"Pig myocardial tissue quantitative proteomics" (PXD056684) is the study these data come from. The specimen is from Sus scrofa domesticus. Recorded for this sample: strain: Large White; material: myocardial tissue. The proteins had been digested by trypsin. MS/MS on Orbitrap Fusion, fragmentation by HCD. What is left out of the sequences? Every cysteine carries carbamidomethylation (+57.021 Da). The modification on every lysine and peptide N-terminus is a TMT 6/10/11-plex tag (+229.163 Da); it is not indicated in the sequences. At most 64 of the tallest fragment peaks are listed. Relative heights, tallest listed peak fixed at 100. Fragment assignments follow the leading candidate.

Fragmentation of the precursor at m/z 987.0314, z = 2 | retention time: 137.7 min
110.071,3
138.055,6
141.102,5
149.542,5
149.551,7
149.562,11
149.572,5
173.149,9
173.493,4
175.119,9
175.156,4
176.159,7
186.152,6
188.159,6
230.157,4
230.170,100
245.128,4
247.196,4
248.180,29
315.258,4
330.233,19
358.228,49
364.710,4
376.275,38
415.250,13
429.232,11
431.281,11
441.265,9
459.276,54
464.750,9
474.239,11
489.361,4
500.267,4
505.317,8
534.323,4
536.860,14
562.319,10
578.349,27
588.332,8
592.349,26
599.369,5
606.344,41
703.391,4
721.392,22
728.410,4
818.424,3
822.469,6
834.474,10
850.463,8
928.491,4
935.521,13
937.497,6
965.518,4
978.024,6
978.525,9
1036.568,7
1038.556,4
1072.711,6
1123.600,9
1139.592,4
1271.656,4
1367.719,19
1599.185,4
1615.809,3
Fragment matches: 376.275 y1; 505.317 y2; 592.349 y3; 721.392 y4; 834.474 y5; 935.521 y6; 1036.568 y7; 1123.600 y8; 1367.719 y10; 358.228 b1; 459.276 b2; 606.344 b3; 703.391 b4; 850.463 b5; 937.497 b6; 1139.592 b8; 441.265 b2-H2O; 588.332 b3-H2O; 330.233 a1; 431.281 a2; 578.349 a3; 822.469 a5; 978.024 precursor-H2O++; 978.525 precursor-NH3++; 245.128 internal-FP; 230.170 whole tag
Proposed peptide: QTFPFSTTIESEK (high)
Monoisotopic mass: 1972.0559 Da
Error: -3.9 ppm
Share of listed intensity explained: 67%
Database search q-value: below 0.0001
Taxon: Sus scrofa
Order taken from the database: none